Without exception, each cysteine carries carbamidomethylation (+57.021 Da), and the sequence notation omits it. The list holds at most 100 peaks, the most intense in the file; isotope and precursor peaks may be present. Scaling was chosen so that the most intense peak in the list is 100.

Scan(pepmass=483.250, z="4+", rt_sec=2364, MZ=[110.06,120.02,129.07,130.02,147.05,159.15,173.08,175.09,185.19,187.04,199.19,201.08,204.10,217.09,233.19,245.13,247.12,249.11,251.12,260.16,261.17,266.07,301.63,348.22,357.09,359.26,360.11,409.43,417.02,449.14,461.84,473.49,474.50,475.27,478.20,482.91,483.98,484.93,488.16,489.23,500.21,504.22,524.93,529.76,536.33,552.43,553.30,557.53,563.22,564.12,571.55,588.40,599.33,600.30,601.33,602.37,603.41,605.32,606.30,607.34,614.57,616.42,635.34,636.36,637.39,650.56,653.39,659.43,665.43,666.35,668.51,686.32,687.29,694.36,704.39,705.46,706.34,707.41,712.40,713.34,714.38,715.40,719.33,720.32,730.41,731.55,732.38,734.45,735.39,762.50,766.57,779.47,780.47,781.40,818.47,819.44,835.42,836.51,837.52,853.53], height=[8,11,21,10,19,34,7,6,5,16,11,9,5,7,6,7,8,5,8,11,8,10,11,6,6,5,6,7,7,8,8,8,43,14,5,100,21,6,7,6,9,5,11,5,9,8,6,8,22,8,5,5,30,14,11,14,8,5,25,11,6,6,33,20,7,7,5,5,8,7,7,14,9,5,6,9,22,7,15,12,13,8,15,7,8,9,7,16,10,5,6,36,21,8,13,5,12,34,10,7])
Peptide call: TAPTGEYLTTGSFMIRGK [0.90]; alternatively KTSDAESPPISESQTKPK [0.05]
Formula: C85H136N22O27S
Bonds covered: 6 of 17
Order taken from the database: T1-A2, P3-Y7, L8-M14
Interpreted peaks for the leading candidate: 120.02: immonium F | 129.07: y1-H2O | 147.05: y1 | 173.08: b2 | 204.10: y2 | 360.11: y3 | 473.49: y4 | 606.30: y11++

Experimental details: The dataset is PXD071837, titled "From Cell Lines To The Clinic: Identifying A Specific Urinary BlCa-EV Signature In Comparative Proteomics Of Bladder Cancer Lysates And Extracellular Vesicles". The specimen is from Homo sapiens. Protease used: trypsin. MS instrument: Orbitrap Eclipse | fragmentation: HCD. Low-resolution MS/MS; allow 0.5 m/z on fragment masses.